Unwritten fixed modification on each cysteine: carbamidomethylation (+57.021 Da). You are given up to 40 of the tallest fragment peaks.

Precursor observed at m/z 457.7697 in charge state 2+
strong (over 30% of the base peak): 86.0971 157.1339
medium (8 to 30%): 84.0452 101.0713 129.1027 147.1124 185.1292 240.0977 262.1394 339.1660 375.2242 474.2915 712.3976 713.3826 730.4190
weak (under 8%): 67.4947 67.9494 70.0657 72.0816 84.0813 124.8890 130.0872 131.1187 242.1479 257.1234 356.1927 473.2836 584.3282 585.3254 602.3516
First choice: ALQQVLDK (prob. 0.99)
Modifications: none
Mass error: +1.7 ppm
Share of listed intensity explained: 89%
Bonds covered: 6 of 7
Stretches of unproven order: A1-L2
Assigned peaks: y1 = 147.1124 | y2 = 262.1394 | y3 = 375.2242 | y4 = 474.2915 | y5 = 602.3516 | y6 = 730.4190 | b2 = 185.1292 | y1-18 = 129.1027 | y1-17 = 130.0872 | y5-17 = 585.3254 | y6-18 = 712.3976 | y6-17 = 713.3826 | a2 = 157.1339 | int. LQ = 242.1479 | int. QQ = 257.1234 | int. QQV = 356.1927 | imm. V = 72.0816 | imm. Q-17 = 84.0452 | imm. K-17 = 84.0813 | imm. L/I = 86.0971 | imm. Q = 101.0713

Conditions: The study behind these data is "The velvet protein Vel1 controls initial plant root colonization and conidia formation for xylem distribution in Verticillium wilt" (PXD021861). Sample from Verticillium dahliae JR2. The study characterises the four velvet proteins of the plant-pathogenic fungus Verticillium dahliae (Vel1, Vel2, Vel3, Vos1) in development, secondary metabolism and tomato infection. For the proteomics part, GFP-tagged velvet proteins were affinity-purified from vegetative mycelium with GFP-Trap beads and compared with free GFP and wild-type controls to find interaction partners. Conditions of this sample: strain: JR2; material: mycelium; medium: potato dextrose medium; time: 72 h growth; extract: GFP-Trap affinity pull-down. The peptides result from digestion with trypsin. The instrument in this experiment was Q Exactive HF. These are deconvoluted peaks, so an ion of higher charge, the precursor included, can appear at its 1+ m/z.